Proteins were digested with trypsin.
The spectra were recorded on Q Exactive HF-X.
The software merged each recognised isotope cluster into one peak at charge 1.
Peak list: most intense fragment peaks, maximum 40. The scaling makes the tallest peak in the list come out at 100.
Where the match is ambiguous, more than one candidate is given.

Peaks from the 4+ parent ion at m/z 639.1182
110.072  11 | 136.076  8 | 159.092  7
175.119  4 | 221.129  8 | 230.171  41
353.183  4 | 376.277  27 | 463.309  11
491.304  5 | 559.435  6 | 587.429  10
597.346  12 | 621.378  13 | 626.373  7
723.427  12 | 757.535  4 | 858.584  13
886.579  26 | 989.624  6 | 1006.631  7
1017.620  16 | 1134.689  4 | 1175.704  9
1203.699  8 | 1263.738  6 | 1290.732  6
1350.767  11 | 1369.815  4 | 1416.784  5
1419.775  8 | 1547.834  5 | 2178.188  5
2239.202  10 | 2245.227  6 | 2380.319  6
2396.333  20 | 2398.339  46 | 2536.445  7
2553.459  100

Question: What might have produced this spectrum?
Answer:
* [+229.1629]-K[+229.1629]LGEMWSEQSAK[+229.1629]DK[+229.1629], 99%

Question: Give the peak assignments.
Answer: y1 at 376.28, y2 at 491.30, y5 at 1006.63, y6 at 1134.69, y7 at 1263.74, y8 at 1350.77, b1 at 587.43, b3 at 757.54, b4 at 886.58, b5 at 1017.62, b6 at 1203.70, b7 at 1290.73, b8 at 1419.78, b9 at 1547.83, b13 at 2178.19, a1 at 559.44, a4 at 858.58, a5 at 989.62, a6 at 1175.70, prec at 2553.46, W immonium at 159.09, tag ion at 230.17

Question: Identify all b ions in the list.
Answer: b1, b3, b4, b5, b6, b7, b8, b9 and b13.

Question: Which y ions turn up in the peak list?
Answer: y1, y2, y5, y6, y7 and y8.

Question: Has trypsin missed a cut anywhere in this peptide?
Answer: Yes: after K1 and K12 (2 in all).

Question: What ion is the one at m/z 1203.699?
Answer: m/z 1203.699 is due to b6, that is, the first 6 residues (KLGEMW), charge 1+.